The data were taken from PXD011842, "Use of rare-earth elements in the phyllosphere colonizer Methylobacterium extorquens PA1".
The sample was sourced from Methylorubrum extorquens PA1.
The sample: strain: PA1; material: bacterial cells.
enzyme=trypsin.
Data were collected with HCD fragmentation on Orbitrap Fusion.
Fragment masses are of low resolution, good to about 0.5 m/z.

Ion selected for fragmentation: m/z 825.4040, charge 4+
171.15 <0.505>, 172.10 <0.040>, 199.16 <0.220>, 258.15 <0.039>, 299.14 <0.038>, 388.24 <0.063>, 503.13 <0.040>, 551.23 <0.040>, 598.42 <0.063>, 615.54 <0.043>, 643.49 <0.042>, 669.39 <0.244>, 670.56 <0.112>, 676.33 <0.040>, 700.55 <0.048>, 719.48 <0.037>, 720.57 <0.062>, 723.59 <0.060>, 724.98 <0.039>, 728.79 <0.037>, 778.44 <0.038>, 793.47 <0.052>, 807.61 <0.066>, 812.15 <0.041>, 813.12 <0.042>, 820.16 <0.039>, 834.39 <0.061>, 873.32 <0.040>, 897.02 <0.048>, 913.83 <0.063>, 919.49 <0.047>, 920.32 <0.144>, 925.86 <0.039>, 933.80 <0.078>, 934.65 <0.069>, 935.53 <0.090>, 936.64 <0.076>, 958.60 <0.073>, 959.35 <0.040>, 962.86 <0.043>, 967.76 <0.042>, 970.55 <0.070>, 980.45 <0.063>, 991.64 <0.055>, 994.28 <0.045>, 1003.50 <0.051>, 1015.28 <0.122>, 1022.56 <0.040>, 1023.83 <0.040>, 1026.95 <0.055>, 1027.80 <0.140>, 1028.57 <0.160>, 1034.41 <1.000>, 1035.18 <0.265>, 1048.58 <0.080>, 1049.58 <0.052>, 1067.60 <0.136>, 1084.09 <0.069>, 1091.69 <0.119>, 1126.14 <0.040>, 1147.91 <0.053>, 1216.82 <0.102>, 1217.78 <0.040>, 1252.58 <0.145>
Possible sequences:
1. VVGGLDAAIAHIEAN[Deamidated]GSHHTDAIITDDTDAAAR [90%]
Modified residues: deamidation on N15; Formula: C138H220N42O52; Error: +0.2 ppm; Share of listed intensity explained: 51%; Bonds covered: 13 of 32; Measured neutral mass: 3297.587 Da; Order taken from the database: G4-D6, A7-A10, H11-I12, N15-I23, D27-D29, A30-R33
Peak annotations:
ion	m/z
y4	388.24
y7 +DTD	719.48
y8 +D	834.39
y9 +T	935.53
y10 +I	1048.58
y19++	991.64
y20++ +A	1026.95
y21++ +E	1091.69
y23++ +HI	1216.82
y27+++	920.32
y30+++ +GLD	1015.28
y32+++ +VG	1067.60
b2 +VV	199.16
b23++	1126.14
b9-H2O	778.44
a2	171.15
y31-H2O+++ or y31-NH3+++	1028.57
b21++ or y31+++	1034.41
y10 iso1	1049.58